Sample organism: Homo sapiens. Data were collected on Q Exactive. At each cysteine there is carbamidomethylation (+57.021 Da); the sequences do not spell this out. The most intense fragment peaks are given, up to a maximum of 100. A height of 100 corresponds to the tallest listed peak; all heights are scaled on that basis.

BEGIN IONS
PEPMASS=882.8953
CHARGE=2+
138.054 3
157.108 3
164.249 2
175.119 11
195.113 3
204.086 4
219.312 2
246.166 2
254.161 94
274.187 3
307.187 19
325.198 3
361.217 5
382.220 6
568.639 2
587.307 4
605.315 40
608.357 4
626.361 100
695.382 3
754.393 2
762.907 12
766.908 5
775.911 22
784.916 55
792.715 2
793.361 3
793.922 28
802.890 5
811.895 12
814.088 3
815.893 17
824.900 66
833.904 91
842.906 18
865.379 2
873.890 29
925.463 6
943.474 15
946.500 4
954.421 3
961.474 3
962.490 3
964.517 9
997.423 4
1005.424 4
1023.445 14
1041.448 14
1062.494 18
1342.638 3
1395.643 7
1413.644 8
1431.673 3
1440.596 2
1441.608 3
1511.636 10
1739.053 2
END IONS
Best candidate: RPAGPGS[+79.9663]PATS[+79.9663]PPASVR [high]
Elemental formula: C68H115N23O28P2
Precursor error: +0.2 ppm
Matched intensity: 59%
Neutral mass: 1763.776 Da
Identified fragments:
626.361	y(6)
254.161	b(2)
833.904	p-H3PO4^2
605.315	b(7)-H3PO4
873.890	p-H2O^2
307.187	b(3)-H2O
1062.494	y(10)
1041.448	b(11)-H3PO4
175.119	y(1)
1511.636	y(15)
964.517	y(10)-H3PO4
1413.644	y(15)-H3PO4
382.220	b(4)
361.217	y(3)
608.357	y(6)-H2O
325.198	b(3)
695.382	y(7)-H3PO4
793.361	y(7)
954.421	b(10)-H2O
274.187	y(2)
1441.608	y(14) 13C
157.108	y(1)-H2O
195.113	int. PP
1440.596	y(14)